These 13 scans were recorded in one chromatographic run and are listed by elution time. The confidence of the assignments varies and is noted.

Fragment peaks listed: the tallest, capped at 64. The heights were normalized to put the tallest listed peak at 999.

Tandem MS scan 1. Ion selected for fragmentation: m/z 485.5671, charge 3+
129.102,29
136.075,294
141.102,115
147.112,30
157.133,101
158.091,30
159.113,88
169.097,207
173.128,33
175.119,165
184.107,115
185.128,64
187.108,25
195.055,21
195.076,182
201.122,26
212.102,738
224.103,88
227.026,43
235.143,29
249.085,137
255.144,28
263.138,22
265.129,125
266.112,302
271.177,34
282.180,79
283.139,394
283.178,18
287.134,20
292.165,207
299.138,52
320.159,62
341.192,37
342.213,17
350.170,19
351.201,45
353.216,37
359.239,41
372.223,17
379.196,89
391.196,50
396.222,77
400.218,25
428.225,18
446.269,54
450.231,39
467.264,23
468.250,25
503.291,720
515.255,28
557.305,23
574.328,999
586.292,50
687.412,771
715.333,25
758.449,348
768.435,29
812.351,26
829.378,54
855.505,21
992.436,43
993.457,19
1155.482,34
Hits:
- ISVYYNEASSH(+57.02)K	40%
Ions assigned:
136.075	immonium Y
282.180	b3-H2O+
829.378	y7+
586.292	y5+
992.436	y8+
341.192	y2+
173.128	a2+
147.112	y1+
129.102	y1-H2O+
515.255	y4+
812.351	y7-NH3+
201.122	b2+
715.333	y6+
428.225	y3+

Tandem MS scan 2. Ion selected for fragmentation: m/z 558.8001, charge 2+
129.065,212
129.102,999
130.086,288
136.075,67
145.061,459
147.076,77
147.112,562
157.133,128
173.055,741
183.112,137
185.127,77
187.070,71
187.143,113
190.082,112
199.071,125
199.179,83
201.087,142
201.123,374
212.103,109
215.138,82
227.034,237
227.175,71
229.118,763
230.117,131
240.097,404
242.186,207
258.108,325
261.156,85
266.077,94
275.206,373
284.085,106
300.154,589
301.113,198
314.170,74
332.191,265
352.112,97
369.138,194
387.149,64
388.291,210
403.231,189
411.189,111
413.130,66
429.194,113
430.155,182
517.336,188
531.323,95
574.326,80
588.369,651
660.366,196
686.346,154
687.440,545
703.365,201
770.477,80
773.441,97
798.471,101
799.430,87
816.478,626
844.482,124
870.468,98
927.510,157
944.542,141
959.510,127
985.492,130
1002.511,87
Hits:
- (+43.01)-EQEVAELKK	90%
Modified residues: carbamylation on the N-terminus
Calculated monoisotopic mass: 1115.5823 Da
Explained intensity: 52%
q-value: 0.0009
Ions assigned:
129.102	y1-H2O+
173.055	b1+
588.369	y5+
816.478	y7+
300.154	int. EVA
147.112	y1+
687.440	y6+
145.061	a1+
275.206	y2+
130.086	y1-NH3+
388.291	y3+
301.113	b2+
517.336	y4+
430.155	b3+
927.510	y8-NH3+
944.542	y8+
429.194	int. EVAE
284.085	b2-NH3+
798.471	y7-H2O+
314.170	int. AEL
413.130	b3-NH3+

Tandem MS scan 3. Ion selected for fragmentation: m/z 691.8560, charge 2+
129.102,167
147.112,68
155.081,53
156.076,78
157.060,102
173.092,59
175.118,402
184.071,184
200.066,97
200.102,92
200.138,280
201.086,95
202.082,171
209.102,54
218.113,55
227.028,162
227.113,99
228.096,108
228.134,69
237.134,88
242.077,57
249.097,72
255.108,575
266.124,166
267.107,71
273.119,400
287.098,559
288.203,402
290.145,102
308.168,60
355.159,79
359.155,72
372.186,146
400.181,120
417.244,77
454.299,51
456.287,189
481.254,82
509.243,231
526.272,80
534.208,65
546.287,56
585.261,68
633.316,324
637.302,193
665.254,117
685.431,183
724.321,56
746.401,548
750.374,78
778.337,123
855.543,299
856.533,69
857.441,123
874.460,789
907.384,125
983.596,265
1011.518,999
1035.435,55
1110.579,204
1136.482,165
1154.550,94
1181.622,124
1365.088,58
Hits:
- (+57.02)-GSAVHQLSEELR	75%
Ions assigned:
1011.518	y8+
874.460	y7+
255.108	b3-H2O+
746.401	y6+
175.118	y1+
288.203	y2+
273.119	b3+
633.316	y5+
509.243	b5+
1110.579	y9+
637.302	b6+
184.071	b2-H2O+
202.082	b2+
266.124	int. HQ
372.186	b4+
1181.622	y10+
857.441	y7-NH3+
237.134	int. VH
481.254	a5+
417.244	y3+
308.168	int. AVH
546.287	y4+

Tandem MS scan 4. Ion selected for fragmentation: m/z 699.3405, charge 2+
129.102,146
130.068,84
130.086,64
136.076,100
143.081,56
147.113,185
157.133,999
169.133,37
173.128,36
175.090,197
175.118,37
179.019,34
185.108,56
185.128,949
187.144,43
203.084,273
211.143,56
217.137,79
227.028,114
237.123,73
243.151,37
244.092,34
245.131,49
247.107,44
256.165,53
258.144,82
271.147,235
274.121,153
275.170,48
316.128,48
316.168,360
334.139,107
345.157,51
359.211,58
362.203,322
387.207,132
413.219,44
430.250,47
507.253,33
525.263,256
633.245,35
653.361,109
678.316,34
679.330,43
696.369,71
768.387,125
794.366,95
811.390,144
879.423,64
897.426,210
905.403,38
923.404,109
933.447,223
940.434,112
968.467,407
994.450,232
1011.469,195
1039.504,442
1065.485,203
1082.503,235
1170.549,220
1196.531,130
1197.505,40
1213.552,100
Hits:
- ALMAAEDK(+43.01)YSQK	90%
Modified residues: carbamylation on K8
Calculated monoisotopic mass: 1396.6657 Da
Explained intensity: 66%
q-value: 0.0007
Ions assigned:
157.133	a2+
185.128	b2+
316.168	b3+
362.203	y3+
203.084	int. MA
525.263	y4+
1082.503	y9+
994.450	y8-NH3+
1065.485	y9-NH3+
175.090	int. MA-CO
1011.469	y8+
147.113	y1+
274.121	int. MAA
129.102	y1-H2O+
811.390	y6+
387.207	b4+
1196.531	y10-NH3+
940.434	y7+
923.404	y7-NH3+
136.076	immonium Y
1213.552	y10+
794.366	y6-NH3+
258.144	y2-NH3+
217.137	int. LM-CO
696.369	y5+
130.086	y1-NH3+
359.211	a4+
143.081	int. AA
245.131	int. LM
275.170	y2+
679.330	y5-NH3+
507.253	y4-H2O+

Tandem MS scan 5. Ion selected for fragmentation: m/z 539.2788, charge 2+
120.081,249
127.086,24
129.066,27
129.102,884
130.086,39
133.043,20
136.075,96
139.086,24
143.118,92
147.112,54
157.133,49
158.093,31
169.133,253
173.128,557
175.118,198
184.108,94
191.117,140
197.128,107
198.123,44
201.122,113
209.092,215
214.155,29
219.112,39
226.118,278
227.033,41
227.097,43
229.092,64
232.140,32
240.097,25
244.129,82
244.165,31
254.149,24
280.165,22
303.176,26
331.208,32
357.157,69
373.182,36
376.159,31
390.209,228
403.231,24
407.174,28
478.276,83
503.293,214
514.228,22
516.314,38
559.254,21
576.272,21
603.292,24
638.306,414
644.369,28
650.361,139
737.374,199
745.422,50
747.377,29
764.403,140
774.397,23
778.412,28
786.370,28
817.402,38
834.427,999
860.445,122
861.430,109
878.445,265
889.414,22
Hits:
- DKPVC(+57.02)FVGR	99%
Modified residues: carbamidomethylation on C5
Calculated monoisotopic mass: 1076.5437 Da
Explained intensity: 37%
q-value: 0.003
Ions assigned:
834.427	y7+
638.306	y5+
226.118	b2-H2O+
120.081	immonium F
737.374	y6+
175.118	y1+
478.276	y4+
244.129	b2+
357.157	int. PVC(+57.02)
817.402	y7-NH3+
331.208	y3+
232.140	y2+
158.093	y1-NH3+
407.174	int. VC(+57.02)F
603.292	int. PVC(+57.02)FV
133.043	immonium C(cam)

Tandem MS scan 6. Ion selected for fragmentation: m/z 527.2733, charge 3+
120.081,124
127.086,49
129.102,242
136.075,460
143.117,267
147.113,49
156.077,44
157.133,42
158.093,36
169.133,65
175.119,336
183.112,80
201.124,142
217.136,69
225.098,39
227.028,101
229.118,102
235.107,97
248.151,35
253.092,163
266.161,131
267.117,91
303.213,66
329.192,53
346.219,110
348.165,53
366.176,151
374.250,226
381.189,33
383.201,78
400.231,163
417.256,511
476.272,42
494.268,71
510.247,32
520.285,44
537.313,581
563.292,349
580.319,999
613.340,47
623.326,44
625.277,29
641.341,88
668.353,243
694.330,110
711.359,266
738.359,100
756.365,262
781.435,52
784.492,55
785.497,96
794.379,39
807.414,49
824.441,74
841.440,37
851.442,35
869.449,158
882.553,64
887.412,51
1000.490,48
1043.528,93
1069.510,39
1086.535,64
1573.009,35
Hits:
- LDHKFDLMYAK(+43.01)R	90%
Modified residues: carbamylation on K11
Calculated monoisotopic mass: 1578.7977 Da
Explained intensity: 65%
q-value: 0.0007
Ions assigned:
580.319	y4+
417.256	y3+
136.075	immonium Y
563.292	y4-NH3+
175.119	y1+
711.359	y5+
756.365	b6+
400.231	y3-NH3+
253.092	int. DH
869.449	b7+
366.176	b3+
201.124	a2+
266.161	int. HK
120.081	immonium F
346.219	y2+
694.330	y5-NH3+
229.118	b2+
738.359	b6-H2O+
235.107	int. YA
641.341	b5+
824.441	y6+
494.268	b4+
1086.535	y8+
329.192	y2-NH3+
348.165	b3-H2O+
807.414	y6-NH3+
1000.490	b8+
613.340	a5+
623.326	b5-H2O+
225.098	int. DH-CO
1069.510	y8-NH3+
158.093	y1-NH3+
851.442	b7-H2O+
381.189	int. DHK

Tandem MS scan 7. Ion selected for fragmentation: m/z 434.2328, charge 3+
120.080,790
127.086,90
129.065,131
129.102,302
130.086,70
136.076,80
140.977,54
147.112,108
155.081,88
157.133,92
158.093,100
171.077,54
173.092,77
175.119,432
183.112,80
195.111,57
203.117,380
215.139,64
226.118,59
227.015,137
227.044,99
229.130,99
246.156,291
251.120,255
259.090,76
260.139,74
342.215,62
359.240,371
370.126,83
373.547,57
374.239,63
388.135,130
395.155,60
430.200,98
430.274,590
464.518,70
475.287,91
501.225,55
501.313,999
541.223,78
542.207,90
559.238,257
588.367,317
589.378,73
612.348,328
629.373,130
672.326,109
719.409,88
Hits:
- (+43.01)-KEEELQAALAR	70%
- K(+43.01)EEELQAALAR	10%
Too few site-determining ions to place the modification firmly.
Ions assigned under the best match:
501.313	y5+
430.274	y4+
175.119	y1+
359.240	y3+
612.348	y6-NH3+
246.156	y2+
559.238	b4+
388.135	int. EEE
629.373	y6+
672.326	b5+
158.093	y1-NH3+
229.130	y2-NH3+
430.200	b3+
542.207	b4-NH3+
370.126	int. EEE-H2O
541.223	b4-H2O+
259.090	int. EE
342.215	y3-NH3+

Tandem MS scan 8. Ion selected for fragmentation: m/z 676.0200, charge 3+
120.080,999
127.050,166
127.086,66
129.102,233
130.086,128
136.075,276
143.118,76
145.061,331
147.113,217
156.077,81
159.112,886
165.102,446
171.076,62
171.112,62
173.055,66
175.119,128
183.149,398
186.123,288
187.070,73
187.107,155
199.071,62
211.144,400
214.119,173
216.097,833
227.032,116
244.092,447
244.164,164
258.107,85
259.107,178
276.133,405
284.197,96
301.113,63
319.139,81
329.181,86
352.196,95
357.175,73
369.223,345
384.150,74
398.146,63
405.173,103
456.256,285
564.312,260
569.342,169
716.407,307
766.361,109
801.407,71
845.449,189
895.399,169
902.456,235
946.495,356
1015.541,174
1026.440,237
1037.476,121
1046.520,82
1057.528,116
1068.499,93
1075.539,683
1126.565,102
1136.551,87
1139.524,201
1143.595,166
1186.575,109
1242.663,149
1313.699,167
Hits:
- (+57.02)-DAGEGLLAVQITDQEGKPK	75%
- D(+57.02)AGEGLLAVQITDQEGKPK	5%
Too few site-determining ions to place the modification firmly.
Ions assigned under the best match:
216.097	a2+
244.092	b2+
145.061	a1+
902.456	y8+
129.102	y1-H2O+
147.113	y1+
1015.541	y9+
1313.699	y12+
1143.595	y10+
244.164	y2+
1242.663	y11+
130.086	y1-NH3+
1126.565	y10-NH3+
284.197	int. GLL
258.107	int. AGE
357.175	int. GEGL
801.407	y7+
173.055	b1+
301.113	b3+

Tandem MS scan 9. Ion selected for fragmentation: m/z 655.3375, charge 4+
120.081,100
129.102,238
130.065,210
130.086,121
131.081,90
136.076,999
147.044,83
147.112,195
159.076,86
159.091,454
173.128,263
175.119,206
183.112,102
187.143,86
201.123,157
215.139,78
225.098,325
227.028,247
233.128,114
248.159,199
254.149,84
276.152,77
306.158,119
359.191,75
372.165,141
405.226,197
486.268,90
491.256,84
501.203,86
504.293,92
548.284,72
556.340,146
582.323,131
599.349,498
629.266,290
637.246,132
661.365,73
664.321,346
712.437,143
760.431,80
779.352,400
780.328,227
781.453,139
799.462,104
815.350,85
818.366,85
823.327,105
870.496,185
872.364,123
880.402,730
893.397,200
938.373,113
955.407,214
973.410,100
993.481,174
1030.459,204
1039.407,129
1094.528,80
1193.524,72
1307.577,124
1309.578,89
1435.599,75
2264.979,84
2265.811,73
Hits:
- K(+43.01)KDALLSALSIQNYHLEC(+57.02)NETK	55%
- KK(+43.01)DALLSALSIQNYHLEC(+57.02)NETK	30%
- (+43.01)-KKDALLSALSIQNYHLEC(+57.02)NETK	5%
Too few site-determining ions to place the modification firmly.
Ions assigned under the best match:
136.076	immonium Y
599.349	b5+
129.102	y1-H2O+
780.328	y6+
1030.459	y8+
893.397	y7+
248.159	y2+
147.112	y1+
870.496	b8+
712.437	b6+
781.453	b7-H2O+
582.323	b5-NH3+
1307.577	y10+
130.086	y1-NH3+
799.462	b7+
486.268	b4+
818.366	y13++
359.191	y3-H2O+
1435.599	y11+
1193.524	y9+

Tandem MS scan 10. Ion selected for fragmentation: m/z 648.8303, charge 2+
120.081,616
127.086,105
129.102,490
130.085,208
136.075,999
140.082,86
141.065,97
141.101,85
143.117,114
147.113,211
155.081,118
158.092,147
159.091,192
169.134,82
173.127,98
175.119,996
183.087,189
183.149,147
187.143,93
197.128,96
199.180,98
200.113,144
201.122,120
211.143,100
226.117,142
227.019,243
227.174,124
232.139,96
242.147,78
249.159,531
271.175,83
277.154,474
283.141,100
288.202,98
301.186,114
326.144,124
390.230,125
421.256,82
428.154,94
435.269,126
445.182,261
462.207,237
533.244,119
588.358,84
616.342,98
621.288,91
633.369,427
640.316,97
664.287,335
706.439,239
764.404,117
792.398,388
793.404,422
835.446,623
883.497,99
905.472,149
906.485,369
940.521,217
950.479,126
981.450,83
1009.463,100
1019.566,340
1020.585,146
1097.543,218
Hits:
- (+43.01)-RFDAMPFTLR	90%
Modified residues: carbamylation on the N-terminus
Calculated monoisotopic mass: 1295.6445 Da
Explained intensity: 35%
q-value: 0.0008
Ions assigned:
175.119	y1+
835.446	y7+
120.081	immonium F
633.369	y5+
664.287	b5+
445.182	b3-NH3+
462.207	b3+
1097.543	y9+
158.092	y1-NH3+
200.113	b1+
950.479	y8+
533.244	b4+
764.404	y6+
1009.463	b8+
616.342	y5-NH3+
288.202	y2+
640.316	precursor-NH3++
271.175	y2-NH3+

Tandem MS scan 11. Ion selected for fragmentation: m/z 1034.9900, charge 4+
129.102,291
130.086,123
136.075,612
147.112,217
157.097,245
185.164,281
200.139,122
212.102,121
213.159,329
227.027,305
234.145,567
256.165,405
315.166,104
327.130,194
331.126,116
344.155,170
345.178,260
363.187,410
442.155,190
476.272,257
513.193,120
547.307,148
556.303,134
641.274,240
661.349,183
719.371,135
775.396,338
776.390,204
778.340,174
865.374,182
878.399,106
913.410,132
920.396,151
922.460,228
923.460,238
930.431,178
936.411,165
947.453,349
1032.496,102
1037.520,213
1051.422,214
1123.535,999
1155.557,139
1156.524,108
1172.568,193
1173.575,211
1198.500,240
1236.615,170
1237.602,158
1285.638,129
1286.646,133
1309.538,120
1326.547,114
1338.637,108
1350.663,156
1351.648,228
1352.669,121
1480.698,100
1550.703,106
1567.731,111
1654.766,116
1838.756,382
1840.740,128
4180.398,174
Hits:
- (+43.01)-LVLGTHTSDEQNHLVIASVQLPNDDAQFDASHYDSEK	40%
Ions assigned:
136.075	immonium Y
363.187	y3+
256.165	b2+
1838.756	y16+
129.102	a1+
345.178	y3-H2O+
157.097	b1+
641.274	y5+
1198.500	y10+
147.112	y1+
1051.422	y9+
327.130	int. PND
442.155	int. PNDD
865.374	y7+
778.340	y6+
936.411	y8+
130.086	y1-NH3+
513.193	int. PNDDA
1309.538	y11-NH3+
1326.547	y11+
1338.637	b12+
315.166	int. SVQ

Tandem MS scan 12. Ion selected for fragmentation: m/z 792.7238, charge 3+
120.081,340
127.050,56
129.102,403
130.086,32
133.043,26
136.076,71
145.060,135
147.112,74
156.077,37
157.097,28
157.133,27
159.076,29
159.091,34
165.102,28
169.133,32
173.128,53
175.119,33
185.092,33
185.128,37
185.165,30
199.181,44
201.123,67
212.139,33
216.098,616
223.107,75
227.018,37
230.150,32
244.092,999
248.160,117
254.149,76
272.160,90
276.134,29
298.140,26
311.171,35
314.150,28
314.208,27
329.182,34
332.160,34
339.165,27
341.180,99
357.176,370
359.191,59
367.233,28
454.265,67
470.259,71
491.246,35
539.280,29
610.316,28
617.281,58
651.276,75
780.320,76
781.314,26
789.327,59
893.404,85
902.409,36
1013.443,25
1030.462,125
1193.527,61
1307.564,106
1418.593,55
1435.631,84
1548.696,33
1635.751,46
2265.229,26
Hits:
- (+57.02)-DALLSALSIQNYHLEC(+57.02)NETK	70%
Ions assigned:
244.092	b2+
216.098	a2+
129.102	y1-H2O+
357.176	b3+
145.060	a1+
1030.462	y8+
248.160	y2+
1307.564	y10+
272.160	int. LSA
893.404	y7+
1435.631	y11+
254.149	int. LSA-H2O
780.320	y6+
651.276	y5+
147.112	y1+
136.076	immonium Y
470.259	b4+
201.123	int. LS
1193.527	y9+
359.191	y3-H2O+
1418.593	y11-NH3+
173.128	int. LS-CO
1635.751	y13+
185.128	int. AL
491.246	y4+
329.182	a3+
1548.696	y12+
130.086	y1-NH3+
230.150	y2-H2O+
159.076	int. SA
539.280	b5-H2O+
610.316	b6-H2O+
157.133	int. AL-CO
339.165	b3-H2O+
314.208	int. LLS
133.043	immonium C(cam)
1013.443	y8-NH3+

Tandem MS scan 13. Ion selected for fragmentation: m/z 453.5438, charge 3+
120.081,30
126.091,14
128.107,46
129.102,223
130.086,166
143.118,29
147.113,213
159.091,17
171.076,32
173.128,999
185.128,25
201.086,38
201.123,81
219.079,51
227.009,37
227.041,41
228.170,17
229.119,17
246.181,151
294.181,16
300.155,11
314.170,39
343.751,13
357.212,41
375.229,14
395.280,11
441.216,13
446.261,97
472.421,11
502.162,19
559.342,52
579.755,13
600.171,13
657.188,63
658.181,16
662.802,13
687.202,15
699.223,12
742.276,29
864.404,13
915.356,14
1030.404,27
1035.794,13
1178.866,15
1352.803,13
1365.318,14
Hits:
- SLDMDSIIAEVK + a calcium ion in place of two protons (+37.947 Da) (site open)	90%
Ions assigned:
173.128	a2+
129.102	y1-H2O+
147.113	y1+
130.086	y1-NH3+
246.181	y2+
446.261	y4+
201.123	b2+
559.342	y5+
357.212	y3-H2O+
314.170	int. IAE
201.086	int. AE
185.128	int. IA
228.170	y2-H2O+
229.119	int. EV
687.202	b6+
579.755	y10++
300.155	int. AEV

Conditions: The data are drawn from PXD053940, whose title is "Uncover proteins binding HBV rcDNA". The specimen is from Homo sapiens. enzyme=trypsin. Fragmentation: HCD; instrument: Orbitrap Exploris 480.